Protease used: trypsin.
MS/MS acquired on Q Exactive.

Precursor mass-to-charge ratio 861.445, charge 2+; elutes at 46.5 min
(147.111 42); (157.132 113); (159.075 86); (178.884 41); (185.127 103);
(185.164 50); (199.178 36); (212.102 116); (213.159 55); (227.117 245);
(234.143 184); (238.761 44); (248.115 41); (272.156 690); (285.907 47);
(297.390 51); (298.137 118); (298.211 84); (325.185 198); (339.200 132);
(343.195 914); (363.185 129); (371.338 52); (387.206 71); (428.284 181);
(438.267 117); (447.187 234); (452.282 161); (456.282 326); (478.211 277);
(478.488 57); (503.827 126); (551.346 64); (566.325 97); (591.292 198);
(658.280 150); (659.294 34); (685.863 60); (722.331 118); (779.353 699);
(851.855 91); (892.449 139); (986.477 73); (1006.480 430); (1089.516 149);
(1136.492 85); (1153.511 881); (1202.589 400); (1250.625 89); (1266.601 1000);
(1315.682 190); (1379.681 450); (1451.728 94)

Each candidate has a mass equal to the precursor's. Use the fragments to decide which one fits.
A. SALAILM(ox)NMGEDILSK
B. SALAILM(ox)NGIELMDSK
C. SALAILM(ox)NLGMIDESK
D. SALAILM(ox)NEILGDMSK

(C)
Number of matched b and y ions: 11 for A, 12 for B, 16 for C and 11 for D.

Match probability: 0.99
Assigned peaks: y1 at 147.111; AL-28 internal at 157.132; b2 at 159.075; AL internal at 185.127; y2 at 234.143; b3 at 272.156; LAI internal at 298.211; b4-18 at 325.185; b4 at 343.195; y3 at 363.185; a5 at 428.284; b5-18 at 438.267; b5 at 456.282; y4 at 478.211; b6-18 at 551.346; y5 at 591.292; y6 at 722.331; y7 at 779.353; y8 at 892.449; y9 at 1006.480; y10-64 at 1089.516; y10-17 at 1136.492; y10 at 1153.511; y11 at 1266.601; y12-64 at 1315.682; y12 at 1379.681